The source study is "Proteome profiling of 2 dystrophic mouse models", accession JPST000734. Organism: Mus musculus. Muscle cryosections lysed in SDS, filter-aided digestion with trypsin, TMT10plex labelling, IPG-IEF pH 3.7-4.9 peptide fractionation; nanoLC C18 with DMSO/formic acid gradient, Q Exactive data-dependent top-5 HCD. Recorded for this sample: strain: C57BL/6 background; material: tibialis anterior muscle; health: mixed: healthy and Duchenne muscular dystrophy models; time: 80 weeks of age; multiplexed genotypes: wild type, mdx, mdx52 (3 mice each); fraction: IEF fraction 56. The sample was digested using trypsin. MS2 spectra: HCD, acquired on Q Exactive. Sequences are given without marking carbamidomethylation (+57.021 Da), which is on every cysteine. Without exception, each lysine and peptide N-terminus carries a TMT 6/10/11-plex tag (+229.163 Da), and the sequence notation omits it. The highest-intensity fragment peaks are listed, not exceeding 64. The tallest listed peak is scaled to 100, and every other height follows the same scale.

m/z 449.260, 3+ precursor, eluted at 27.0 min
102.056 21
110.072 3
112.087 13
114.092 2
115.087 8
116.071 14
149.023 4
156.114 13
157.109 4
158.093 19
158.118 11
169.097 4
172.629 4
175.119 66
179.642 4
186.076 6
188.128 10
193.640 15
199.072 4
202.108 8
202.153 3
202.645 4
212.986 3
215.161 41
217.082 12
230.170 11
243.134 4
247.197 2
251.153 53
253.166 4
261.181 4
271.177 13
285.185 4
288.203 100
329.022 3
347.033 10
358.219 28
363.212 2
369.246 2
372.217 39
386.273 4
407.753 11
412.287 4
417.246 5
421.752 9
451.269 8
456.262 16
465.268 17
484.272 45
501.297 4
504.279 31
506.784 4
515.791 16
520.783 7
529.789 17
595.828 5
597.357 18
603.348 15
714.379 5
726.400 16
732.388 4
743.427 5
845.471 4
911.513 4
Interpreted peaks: 175.119: y1 | 288.203: y2 | 417.246: y3 | 504.279: y4 | 603.348: y5 | 732.388: y6 | 845.471: y7 | 386.273: b1 | 193.640: b1²⁺ | 501.297: b2 | 251.153: b2²⁺ | 743.427: b4 | 372.217: b4²⁺ | 421.752: b5²⁺ | 465.268: b6²⁺ | 529.789: b7²⁺ | 157.109: y1-H2O | 158.093: y1-NH3 | 271.177: y2-NH3 | 714.379: y6-H2O | 484.272: b2-NH3 | 597.357: b3-NH3 | 726.400: b4-NH3 | 363.212: b4-H2O²⁺ | 911.513: b6-H2O | 456.262: b6-H2O²⁺ | 520.783: b7-H2O²⁺ | 199.072: int. SE-H2O | 217.082: int. SE | 243.134: int. LE | 102.056: imm E | 112.087: imm R-NH3 | 230.170: intact tag
Sequences that fit:
  RDLEVSEIR | firm, 99%
Mods: only the fixed ones; Molecular formula: C54[13C]4H101N16[15N]O19; Matched intensity: 71%; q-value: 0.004; From protein: Titin (Ttn, A2ASS6); Residues: 19103-19111; Measured neutral mass: 1344.758 Da